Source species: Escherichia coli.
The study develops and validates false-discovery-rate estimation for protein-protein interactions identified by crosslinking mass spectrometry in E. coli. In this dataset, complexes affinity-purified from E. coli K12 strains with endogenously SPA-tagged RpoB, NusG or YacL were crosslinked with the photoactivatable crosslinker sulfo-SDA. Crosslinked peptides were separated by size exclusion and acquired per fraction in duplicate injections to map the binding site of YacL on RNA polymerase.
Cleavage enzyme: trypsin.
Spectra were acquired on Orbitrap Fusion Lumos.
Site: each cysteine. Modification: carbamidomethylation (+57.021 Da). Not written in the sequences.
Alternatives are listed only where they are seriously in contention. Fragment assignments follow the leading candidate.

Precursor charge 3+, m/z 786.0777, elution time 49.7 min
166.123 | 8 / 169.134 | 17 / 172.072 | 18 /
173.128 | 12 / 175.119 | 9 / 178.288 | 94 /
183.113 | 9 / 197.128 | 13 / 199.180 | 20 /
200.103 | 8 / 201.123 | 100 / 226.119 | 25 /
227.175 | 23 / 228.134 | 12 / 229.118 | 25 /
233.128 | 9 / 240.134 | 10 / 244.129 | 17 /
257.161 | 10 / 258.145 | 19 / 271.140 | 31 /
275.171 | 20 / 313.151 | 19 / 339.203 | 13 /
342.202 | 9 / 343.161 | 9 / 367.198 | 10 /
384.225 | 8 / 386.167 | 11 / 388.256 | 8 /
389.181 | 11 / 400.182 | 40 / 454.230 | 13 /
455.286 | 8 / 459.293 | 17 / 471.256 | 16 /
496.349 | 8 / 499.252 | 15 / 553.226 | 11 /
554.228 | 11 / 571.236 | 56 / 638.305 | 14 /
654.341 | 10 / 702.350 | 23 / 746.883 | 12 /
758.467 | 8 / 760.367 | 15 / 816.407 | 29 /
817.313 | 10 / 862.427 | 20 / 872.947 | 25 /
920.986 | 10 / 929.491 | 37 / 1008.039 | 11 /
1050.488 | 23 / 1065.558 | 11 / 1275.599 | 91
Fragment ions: 275.171 -> y2 +QK; 388.256 -> y3 +L; 459.293 -> y4 +A; 862.427 -> y8; 1050.488 -> y10 +GM; 1275.599 -> y12 +PQ; 638.305 -> y12++; 702.350 -> y13++ +K; 816.407 -> y15++ +LD; 872.947 -> y16++ +L; 929.491 -> y17++ +L; 229.118 -> b2 +DI; 343.161 -> b3 +N; 400.182 -> b4 +G; 499.252 -> b5 +V; 257.161 -> y2-H2O; 258.145 -> y2-NH3; 920.986 -> y17-NH3++; 201.123 -> a2; 471.256 -> a5; 172.072 -> internal NG; 199.180 -> internal LL-CO; 226.119 -> internal PQ; 227.175 -> internal LL; 228.134 -> internal IN; 244.129 -> internal DK; 271.140 -> internal NGV; 342.202 -> internal LLD; 384.225 -> internal INGV; 455.286 -> internal LLLD
Best candidate: DINGVLLLDKPQGMSSNDALQK [near certain]
Calculated mass: 2355.2104 Da; Precursor mass error: +0.4 ppm; Explained intensity: 63%; Bond coverage: 13 of 21; Protein's organism: Escherichia coli; Neutral mass: 2355.211 Da; Order taken from the database: D1-I2, L8-D9, P11-Q12, G13-M14, S15-D18, Q21-K22